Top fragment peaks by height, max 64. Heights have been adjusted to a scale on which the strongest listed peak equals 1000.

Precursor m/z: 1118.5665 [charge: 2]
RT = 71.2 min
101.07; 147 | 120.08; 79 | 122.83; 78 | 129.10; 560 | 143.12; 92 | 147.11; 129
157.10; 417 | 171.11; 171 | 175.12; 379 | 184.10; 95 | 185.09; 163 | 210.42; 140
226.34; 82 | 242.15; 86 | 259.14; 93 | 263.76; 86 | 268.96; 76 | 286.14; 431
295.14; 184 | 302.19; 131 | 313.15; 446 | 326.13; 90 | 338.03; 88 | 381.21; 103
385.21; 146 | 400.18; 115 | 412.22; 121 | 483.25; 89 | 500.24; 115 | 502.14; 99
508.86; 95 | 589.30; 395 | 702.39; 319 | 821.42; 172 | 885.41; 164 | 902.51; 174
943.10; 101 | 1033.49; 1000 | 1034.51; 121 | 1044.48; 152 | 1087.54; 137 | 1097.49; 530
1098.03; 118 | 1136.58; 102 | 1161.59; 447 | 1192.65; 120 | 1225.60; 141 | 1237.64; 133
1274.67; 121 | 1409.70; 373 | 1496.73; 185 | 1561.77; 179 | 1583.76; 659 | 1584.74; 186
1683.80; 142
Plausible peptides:
#1 GLAPSQVSSGDTSFSLLSAQQR (prob. 99%)
Mods: none; Elemental formula: C94H154N28O35; Error: +2.4 ppm; Explained intensity: 33%; Bond coverage: 9 of 21; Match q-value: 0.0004; Taxon: Phaeodactylum tricornutum; Neutral mass: 2235.118 Da; Residues whose order the peaks leave open: G1-L2, P4-V7, G10-D11, T12-L16, S18-Q21
Labelled peaks: 1583.76 [y15] | 313.15 [int. PSQ] | 589.30 [y5] | 175.12 [y1] | 1409.70 [y13] | 702.39 [y6] | 1496.73 [y14] | 295.14 [int. PSQ-H2O] | 171.11 [b2] | 101.07 [imm Q] | 1237.64 [y11] | 412.22 [int. PSQV] | 143.12 [a2] | 242.15 [b3] | 120.08 [imm F]

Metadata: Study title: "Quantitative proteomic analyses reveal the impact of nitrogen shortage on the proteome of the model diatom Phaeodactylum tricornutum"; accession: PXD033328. Material from Phaeodactylum tricornutum was analysed. Sample conditions: strain: Pt1 CCMP2561; material: cells; time: 7 days. Enzyme: trypsin. The instrument in this experiment was Q Exactive HF; ions were fragmented by HCD.